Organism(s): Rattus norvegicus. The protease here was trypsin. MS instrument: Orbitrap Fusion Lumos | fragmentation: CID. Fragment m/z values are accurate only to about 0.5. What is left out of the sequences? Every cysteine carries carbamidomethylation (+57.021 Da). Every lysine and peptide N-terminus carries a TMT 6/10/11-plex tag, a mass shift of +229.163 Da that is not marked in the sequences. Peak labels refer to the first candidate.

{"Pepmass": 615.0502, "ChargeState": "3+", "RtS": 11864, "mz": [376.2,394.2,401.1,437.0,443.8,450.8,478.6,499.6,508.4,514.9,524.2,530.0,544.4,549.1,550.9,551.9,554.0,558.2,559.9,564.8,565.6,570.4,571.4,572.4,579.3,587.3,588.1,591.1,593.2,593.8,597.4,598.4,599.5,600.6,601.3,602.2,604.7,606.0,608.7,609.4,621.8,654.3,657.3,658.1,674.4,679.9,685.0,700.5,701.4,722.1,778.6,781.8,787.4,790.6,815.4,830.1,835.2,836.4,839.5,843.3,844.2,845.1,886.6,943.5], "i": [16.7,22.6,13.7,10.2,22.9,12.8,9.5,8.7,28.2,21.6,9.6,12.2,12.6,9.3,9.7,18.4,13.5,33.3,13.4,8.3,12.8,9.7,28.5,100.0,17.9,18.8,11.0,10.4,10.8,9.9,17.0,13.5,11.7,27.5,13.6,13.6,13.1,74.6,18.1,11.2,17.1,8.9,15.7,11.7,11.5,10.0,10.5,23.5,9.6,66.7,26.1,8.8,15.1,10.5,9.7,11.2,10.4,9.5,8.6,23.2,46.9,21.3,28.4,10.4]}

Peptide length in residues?
12 amino acid residues.

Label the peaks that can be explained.
y3 +LLR: 401.1
y5 +AE: 601.3
y7 +DV: 815.4
y8 +Q: 943.5
b1 +K: 587.3
b3 +LS: 787.4
b7^2: 621.8
b8^2 +A: 657.3
b9^2 +E: 722.1
b10^2 +L: 778.6
b11^2 +L: 835.2
y10^2 or b6^2: 572.4
b2 or y6: 700.5

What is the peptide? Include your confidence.
KLSLQDVAELLR
Confidence: firm, 99%
Could also be: nothing close